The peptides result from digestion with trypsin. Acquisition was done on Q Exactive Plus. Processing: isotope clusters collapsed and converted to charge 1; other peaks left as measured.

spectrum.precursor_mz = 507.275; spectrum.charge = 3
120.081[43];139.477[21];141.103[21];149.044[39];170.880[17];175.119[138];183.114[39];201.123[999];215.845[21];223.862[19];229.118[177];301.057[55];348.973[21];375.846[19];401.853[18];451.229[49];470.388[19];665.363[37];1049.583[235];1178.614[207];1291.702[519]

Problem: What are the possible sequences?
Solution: DLIEIRDTIFER
How sure: confident

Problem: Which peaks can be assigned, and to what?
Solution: {"120.081": "F immonium", "175.119": "y1", "201.123": "a2", "229.118": "b2", "451.229": "y3", "665.363": "y5", "1049.583": "y8", "1178.614": "y9", "1291.702": "y10"}

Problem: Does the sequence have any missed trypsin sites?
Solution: 1 missed, following R6.